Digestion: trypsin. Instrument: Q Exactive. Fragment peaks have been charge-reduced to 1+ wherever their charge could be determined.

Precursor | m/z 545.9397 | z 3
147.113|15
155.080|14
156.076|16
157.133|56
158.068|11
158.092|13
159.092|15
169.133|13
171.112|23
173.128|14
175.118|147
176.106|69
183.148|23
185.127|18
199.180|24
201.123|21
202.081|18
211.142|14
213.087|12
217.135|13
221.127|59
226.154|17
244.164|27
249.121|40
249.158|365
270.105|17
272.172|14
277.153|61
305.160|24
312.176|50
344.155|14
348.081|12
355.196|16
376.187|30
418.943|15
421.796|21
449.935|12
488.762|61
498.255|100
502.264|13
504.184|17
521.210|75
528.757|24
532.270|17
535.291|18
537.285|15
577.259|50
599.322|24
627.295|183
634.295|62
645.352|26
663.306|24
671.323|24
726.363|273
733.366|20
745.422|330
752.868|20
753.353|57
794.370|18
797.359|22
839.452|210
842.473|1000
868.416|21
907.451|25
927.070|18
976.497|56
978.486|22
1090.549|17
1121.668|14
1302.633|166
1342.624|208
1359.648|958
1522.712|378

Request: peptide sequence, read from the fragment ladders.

The neutral mass calculated from the precursor m/z 545.9397 and charge 3+ is 1634.797 Da.

Reading the y ions from the C-terminus, with water plus a proton (19.018) as the start:
y1 175.118: +156.100 = R
y2 312.176: +137.058 = H
y3 498.255: +186.079 = W
y4 627.295: +129.040 = E
y5 726.363: +99.068 = V
y6 839.452: +113.089 = L/I
y7 976.497: +137.045 = H
y8 1090.549: +114.052 = N
y10 1302.633: +212.084 = a gap that fits D + P (order open)
y11 1359.648: +57.015 = G
y12 1522.712: +163.064 = Y
What remains between the final y ion and the whole peptide (MH+)? 113.09 = L/I

b series from the N-terminal end, starting value H+ (1.007):
b2 277.153: +276.146 = a gap that fits L/I + Y (order open)
b? 797.359: +520.206 = a gap (residues unknown)

Partial sequence: LYG[212.084 Da]NHLVEWHR. Mass does not tell L from I, so L stands for either.

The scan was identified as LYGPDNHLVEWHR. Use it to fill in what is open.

- PD: calculated 212.080, observed 212.084
Total: 1634.795 Da calculated, 1634.797 Da from the precursor.

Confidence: almost certain
Marked peaks: internal GP at 155.080 | y1-NH3 at 158.092 | immonium W at 159.092 | y1 at 175.118 | internal PD at 213.087 | a2 at 249.158 | internal GPD at 270.105 | b2 at 277.153 | y2 at 312.176 | y7++ at 488.762 | y3 at 498.255 | y4 at 627.295 | y11-H2O++ at 671.323 | y5 at 726.363 | y12-NH3++ at 753.353 | b7 at 797.359 | y6 at 839.452 | y7 at 976.497 | y8 at 1090.549 | y10 at 1302.633 | y11-NH3 at 1342.624 | y11 at 1359.648 | y12 at 1522.712